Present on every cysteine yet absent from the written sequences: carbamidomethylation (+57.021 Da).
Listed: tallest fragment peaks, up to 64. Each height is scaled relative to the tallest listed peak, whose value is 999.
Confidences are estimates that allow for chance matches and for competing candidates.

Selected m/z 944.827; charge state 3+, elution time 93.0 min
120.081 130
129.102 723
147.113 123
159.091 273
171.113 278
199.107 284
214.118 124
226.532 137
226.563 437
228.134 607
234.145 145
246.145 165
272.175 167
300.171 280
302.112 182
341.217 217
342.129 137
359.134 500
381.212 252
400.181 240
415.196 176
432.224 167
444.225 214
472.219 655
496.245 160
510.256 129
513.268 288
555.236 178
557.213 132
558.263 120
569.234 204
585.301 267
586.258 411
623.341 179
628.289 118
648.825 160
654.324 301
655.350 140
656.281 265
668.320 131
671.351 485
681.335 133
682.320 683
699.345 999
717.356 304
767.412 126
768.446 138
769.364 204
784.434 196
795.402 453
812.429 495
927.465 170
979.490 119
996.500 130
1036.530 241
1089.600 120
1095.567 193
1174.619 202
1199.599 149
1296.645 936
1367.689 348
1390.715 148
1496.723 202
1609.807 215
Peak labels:
1296.645	y11
129.102	y1-H2O
1367.689	y12
199.107	b2
171.113	a2
656.281	b6
381.212	y3
1036.530	y9
341.217	int(IIN)
1609.807	y14
769.364	b7
1496.723	y13
1095.567	b10
623.341	y5
555.236	int(PEDNV)
648.825	y11++
1199.599	y10
234.145	y2
342.129	int(PED)
557.213	b5
668.320	int(PEDNVI)
996.500	b9
120.081	Imm-F
510.256	y4
147.113	y1
628.289	a6
First choice: TPEDNVIINVKLEAPYGENILEFSK - 99%
Chemical formula: C128H202N30O42
Bond coverage: 17 of 24
Source protein: Asp23/Gls24 family envelope stress response protein (Ferpe_0333, H9UAD1)
Position in protein: 44-68
Protein's organism: Fervidobacterium pennivorans
Neutral mass: 2831.459 Da
Residues the ladder does not order: T1-P2, E3-N5, I8-N9, G17-I20

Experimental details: Origin (species): Fervidobacterium pennivorans DSM 9078. Conditions of this sample: strain: DSM 9078; genome: CP003260. The digestion used trypsin. Recorded on Orbitrap Exploris 480.